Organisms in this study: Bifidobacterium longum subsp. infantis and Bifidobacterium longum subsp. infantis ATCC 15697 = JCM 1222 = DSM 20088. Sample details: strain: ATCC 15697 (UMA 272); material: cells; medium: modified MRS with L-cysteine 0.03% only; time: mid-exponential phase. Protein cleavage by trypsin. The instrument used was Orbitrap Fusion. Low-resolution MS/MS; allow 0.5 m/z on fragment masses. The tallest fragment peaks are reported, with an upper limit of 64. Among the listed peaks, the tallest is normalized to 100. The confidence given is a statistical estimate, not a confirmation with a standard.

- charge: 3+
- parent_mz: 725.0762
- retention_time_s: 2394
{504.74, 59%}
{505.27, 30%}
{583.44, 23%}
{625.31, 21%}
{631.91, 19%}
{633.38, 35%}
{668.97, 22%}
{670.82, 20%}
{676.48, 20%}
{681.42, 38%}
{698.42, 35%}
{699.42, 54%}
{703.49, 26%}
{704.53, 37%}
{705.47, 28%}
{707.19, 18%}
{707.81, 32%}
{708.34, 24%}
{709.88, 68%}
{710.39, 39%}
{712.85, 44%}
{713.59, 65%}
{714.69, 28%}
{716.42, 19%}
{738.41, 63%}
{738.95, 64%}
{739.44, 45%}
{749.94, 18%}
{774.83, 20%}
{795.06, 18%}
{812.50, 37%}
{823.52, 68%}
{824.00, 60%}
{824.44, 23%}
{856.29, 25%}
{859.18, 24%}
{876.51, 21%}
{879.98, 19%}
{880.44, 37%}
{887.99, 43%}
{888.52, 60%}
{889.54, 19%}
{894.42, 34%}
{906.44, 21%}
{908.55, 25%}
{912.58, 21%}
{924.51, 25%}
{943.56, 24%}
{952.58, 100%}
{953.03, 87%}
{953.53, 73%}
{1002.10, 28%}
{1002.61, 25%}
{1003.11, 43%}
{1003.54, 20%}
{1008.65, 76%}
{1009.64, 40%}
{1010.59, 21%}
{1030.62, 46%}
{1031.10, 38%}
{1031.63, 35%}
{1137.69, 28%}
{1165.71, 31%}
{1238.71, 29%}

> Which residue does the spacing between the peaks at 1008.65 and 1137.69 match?
The step is 129.04; glutamate (E) has residue mass 129.04 and matches it.

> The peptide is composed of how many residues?
19 amino acid residues.

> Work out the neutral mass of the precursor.
The value is 2172.207 Da, the product of (m/z − 1.00728) and 3.

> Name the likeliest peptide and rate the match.
#1 LGVEEGLPLKEPVLEYFLK, 99%

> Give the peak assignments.
699.42 = y5 | 812.50 = y6 | 1008.65 = y8 | 1137.69 = y9 | 633.38 = y10(2+) | 795.06 = y13(2+) | 823.52 = y14(2+) | 887.99 = y15(2+) | 952.58 = y16(2+) | 1002.10 = y17(2+) | 1030.62 = y18(2+) | 698.42 = b7 | 908.55 = b9 | 1165.71 = b11 | 583.44 = b11(2+) | 631.91 = b12(2+) | 681.42 = b13(2+) | 738.41 = y12(2+) or b14(2+) | 1009.64 = y8 iso1

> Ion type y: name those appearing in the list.
y5, y6, y8, y9, y10, y13, y14, y15, y16, y17 and y18.

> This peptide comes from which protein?
Phosphoribosylaminoimidazole-succinocarboxamide synthase (purC, B7GU64, Bifidobacterium longum), residues 105 to 123.

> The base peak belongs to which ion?
Identity of m/z 952.58: y16(2+) - the last 16 residues (EEGLPLKEPVLEYFLK), charge 2+.

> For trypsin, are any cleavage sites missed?
The enzyme failed to cut after K10, giving a count of 1.